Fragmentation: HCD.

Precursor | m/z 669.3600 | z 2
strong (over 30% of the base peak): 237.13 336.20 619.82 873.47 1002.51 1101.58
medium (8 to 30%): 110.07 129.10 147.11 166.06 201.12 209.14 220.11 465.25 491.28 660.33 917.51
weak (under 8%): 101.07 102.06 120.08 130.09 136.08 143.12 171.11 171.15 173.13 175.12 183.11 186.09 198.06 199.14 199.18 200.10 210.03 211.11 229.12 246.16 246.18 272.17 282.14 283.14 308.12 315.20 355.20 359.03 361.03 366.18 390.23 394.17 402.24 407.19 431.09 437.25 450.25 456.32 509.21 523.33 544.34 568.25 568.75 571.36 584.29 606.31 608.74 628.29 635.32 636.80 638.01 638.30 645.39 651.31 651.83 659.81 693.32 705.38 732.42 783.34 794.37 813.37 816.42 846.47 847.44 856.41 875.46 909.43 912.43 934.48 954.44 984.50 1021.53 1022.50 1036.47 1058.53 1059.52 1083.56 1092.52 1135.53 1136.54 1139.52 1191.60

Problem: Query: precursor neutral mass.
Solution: 1336.705 Da; that is (m/z − 1.00728) times 2.

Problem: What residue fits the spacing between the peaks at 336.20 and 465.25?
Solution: The residue matching the gap of 129.05 is glutamine (Q) with deamidation, residue mass 129.04.

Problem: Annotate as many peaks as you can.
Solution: 110.07 = H immonium | 129.10 = y1-18 | 130.09 = y1-17 | 143.12 = int. AV-28 | 147.11 = y1 | 171.11 = int. AV | 201.12 = int. VQ[Deamidated]-28 | 209.14 = a2 | 229.12 = int. VQ[Deamidated] | 237.13 = b2 | 246.18 = y2 | 336.20 = b3 | 366.18 = int. HVQ[Deamidated] | 390.23 = y4 | 437.25 = a4 | 465.25 = b4 | 491.28 = y5 | 606.31 = y6 | 619.82 = y12^2 | 705.38 = y7 | 847.44 = b8 | 873.47 = y9 | 984.50 = y10-18 | 1002.51 = y10 | 1083.56 = y11-18 | 1092.52 = b11 | 1101.58 = y11 | 1191.60 = b12

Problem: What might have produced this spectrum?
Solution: VHVQ[Deamidated]PAVDTSGVK
Posterior probability: 99%
Lower-ranked matches: -